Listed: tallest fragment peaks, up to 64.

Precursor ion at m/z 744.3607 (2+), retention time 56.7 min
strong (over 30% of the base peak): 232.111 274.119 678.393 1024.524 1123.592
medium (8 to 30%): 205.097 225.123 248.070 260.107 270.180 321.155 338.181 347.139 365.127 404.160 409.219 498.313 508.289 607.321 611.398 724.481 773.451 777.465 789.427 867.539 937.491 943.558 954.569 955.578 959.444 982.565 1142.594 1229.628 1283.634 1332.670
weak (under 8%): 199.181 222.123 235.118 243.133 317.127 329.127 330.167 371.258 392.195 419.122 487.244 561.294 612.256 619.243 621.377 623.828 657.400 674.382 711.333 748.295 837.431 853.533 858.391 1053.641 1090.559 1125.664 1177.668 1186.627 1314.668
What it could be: {"GFC(+57.02)VSC(+57.02)VGIVAYR": 0.99}
Modified residues: carbamidomethylation on C3 and carbamidomethylation on C6; Molecular formula: C65H102N18O18S2; Precursor error: +0.5 ppm; Share of listed intensity explained: 56%; Cleavages seen: 10 of 12; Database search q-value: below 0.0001; Measured neutral mass: 1486.707 Da
Fragment assignments: 205.10: b2+, 232.11: internal C(+57.02)V-CO, 248.07: internal SC(+57.02), 260.11: internal C(+57.02)V, 270.18: internal VGI, 317.13: internal C(+57.02)VG, 321.16: y2-NH3+, 329.13: internal C(+57.02)VS-H2O, 338.18: y2+, 347.14: internal C(+57.02)VS, 365.13: b3+, 392.20: y3-NH3+, 404.16: internal SC(+57.02)VG, 409.22: y3+, 508.29: y4+, 621.38: y5+, 678.39: y6+, 777.47: y7+, 937.49: y8+, 1024.52: y9+, 1123.59: y10+, 1283.63: y11+

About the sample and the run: Sample from Leishmania mexicana MHOM/GT/2001/U1103. The sample: strain: MHOM/GT/2001/U1103 Cas9 T7; material: flagellar skeletons (axonemes) of promastigotes; genotype: parental (Cas9 T7); extract: detergent- and salt-insoluble flagellar skeleton fraction. Protease: trypsin. Mass spectrometer Q Exactive, fragmentation HCD.